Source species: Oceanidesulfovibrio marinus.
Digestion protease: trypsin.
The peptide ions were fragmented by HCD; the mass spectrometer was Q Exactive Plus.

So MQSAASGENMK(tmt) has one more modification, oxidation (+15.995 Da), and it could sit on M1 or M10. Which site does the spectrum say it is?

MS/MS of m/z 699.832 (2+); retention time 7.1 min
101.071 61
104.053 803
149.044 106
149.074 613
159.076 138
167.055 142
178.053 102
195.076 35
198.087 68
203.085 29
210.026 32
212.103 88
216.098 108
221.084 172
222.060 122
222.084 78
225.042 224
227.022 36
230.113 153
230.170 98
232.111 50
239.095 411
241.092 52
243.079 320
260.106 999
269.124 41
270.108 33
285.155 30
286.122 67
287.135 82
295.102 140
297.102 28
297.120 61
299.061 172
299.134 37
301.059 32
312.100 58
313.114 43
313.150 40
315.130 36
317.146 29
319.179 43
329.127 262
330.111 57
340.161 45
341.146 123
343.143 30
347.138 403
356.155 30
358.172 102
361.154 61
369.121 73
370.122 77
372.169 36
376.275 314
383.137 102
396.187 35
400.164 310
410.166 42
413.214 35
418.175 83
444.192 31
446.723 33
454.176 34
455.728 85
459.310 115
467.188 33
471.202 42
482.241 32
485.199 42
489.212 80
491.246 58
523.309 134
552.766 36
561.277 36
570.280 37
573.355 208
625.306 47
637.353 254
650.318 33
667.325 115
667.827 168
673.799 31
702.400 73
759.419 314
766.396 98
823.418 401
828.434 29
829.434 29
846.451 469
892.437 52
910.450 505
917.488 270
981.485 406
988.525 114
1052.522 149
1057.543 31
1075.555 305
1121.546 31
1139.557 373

Site: M10. Peptide: MQSAASGENM(ox)K(tmt). The signal assigned to b2 at 260.106, y6 at 910.450 and y7 at 981.485 is compatible with M10 and not with M1.

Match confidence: firm
Fragment assignments:
  101.071 imm Q
  104.053 imm M
  159.076 internal SA
  198.087 internal QS-H2O
  212.103 internal SAA-H2O
  216.098 internal QS
  230.113 internal SAA
  230.170 cleaved tag
  232.111 a2
  243.079 b2-NH3
  260.106 b2
  269.124 internal QSA-H2O
  287.135 internal QSA
  317.146 internal SAAS
  329.127 b3-H2O
  330.111 b3-NH3
  347.138 b3
  358.172 internal QSAA
  376.275 y1
  400.164 b4-H2O
  418.175 b4
  446.723 y6-H2O^2
  455.728 y6^2
  459.310 y2-CH4SO
  471.202 b5-H2O
  482.241 y7-H2O^2
  489.212 b5
  491.246 y7^2
  523.309 y2
  561.277 y9-H2O^2
  570.280 y9^2
  573.355 y3-CH4SO
  625.306 y10-H2O^2
  637.353 y3
  667.827 precursor-CH4SO^2
  702.400 y4-CH4SO
  759.419 y5-CH4SO
  766.396 y4
  823.418 y5
  846.451 y6-CH4SO
  892.437 y6-H2O
  910.450 y6
  917.488 y7-CH4SO
  981.485 y7
  988.525 y8-CH4SO
  1052.522 y8
  1075.555 y9-CH4SO
  1121.546 y9-H2O
  1139.557 y9